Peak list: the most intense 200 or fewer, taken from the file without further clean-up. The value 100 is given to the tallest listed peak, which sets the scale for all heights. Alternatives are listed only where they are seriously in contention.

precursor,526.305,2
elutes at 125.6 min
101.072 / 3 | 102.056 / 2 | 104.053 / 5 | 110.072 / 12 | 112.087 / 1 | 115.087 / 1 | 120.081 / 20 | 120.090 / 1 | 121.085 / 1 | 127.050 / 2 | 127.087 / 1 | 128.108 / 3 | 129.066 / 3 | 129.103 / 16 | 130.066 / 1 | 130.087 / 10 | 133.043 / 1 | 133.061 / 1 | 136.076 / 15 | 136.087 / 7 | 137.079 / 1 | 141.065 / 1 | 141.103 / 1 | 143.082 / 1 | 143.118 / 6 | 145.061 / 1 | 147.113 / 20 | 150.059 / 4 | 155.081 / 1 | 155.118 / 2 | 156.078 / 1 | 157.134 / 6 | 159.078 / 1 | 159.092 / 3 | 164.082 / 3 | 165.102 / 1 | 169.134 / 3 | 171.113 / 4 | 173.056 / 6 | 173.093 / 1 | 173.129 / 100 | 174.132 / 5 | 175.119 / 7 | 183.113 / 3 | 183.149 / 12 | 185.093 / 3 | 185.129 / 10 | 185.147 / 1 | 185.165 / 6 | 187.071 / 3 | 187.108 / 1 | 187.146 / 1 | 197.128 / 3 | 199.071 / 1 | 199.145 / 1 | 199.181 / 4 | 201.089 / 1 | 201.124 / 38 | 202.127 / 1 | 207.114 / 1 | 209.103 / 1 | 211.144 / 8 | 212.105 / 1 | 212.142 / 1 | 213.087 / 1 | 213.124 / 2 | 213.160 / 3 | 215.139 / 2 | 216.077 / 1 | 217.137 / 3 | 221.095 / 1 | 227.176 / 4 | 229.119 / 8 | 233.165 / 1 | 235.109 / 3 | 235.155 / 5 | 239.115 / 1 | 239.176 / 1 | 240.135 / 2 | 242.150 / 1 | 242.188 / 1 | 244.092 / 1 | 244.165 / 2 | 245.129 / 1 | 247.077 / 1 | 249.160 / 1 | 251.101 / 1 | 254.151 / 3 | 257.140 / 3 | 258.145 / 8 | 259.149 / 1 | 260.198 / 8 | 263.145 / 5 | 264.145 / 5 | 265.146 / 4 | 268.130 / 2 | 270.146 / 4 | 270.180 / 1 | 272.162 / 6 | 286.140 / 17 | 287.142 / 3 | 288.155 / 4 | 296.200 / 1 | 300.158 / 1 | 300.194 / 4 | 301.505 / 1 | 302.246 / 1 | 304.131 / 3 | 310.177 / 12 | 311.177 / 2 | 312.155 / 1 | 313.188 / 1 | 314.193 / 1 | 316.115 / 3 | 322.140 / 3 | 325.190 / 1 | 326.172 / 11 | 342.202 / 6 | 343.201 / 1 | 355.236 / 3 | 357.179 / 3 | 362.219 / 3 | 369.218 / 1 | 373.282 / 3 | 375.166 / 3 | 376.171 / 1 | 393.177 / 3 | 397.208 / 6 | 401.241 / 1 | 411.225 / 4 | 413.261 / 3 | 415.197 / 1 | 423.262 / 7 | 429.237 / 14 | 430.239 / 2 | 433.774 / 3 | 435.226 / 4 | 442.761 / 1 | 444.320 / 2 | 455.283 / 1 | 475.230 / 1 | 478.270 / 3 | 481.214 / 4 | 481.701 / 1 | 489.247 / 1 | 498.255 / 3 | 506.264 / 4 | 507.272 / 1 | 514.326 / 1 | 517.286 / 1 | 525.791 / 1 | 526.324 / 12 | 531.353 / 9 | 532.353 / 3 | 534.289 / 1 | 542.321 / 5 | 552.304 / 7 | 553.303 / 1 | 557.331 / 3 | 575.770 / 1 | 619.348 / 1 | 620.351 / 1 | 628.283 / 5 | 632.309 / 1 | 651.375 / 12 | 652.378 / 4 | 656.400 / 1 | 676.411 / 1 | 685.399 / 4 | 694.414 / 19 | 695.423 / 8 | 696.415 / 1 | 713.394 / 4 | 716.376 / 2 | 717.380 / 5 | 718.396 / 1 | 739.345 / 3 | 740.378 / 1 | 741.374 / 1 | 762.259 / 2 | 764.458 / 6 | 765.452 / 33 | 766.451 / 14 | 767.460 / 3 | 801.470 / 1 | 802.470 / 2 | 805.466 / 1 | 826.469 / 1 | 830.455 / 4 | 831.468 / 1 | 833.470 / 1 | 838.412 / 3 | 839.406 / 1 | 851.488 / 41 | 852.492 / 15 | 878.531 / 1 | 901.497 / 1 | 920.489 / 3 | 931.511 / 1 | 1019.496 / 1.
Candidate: SLSLVEIYK
Probability correct: 99%
Lower-ranked matches: none
Chemical formula: C49H82N10O15
Calculated monoisotopic mass: 1050.5961 Da
Measured neutral mass: 1050.595 Da
Peptide ends: one end was not made by the enzyme
Ions assigned: a2 at 173.129, y7 at 851.488, b2 at 201.124, y1 at 147.113, y1-H2O at 129.103, imm(Y) at 136.076, y7 M+1 at 852.492, internal-SLVE at 429.237, y5 at 651.375, y2 at 310.177, y1-NH3 at 130.087, y4 at 552.304, y3 at 423.262, y6 at 764.458, internal-LVE at 342.202, a2 M+1 at 174.132, b3-H2O at 270.146, internal-SLV at 300.194, y5 M+1 at 652.378, b3 at 288.155, b2-H2O at 183.113, y2 M+1 at 311.177, internal-SLVE M+1 at 430.239, imm(E) at 102.056, y4 M+1 at 553.303, b4 at 401.241, y4-H2O at 534.289, b2 M+1 at 202.127, imm(Y) M+1 at 137.079

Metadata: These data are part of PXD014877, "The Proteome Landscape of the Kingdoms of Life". Recorded for this sample: organism: Gallus gallus; fraction: high-pH fraction 7. Protease for the digest: trypsin. Data were collected with HCD fragmentation on Q Exactive.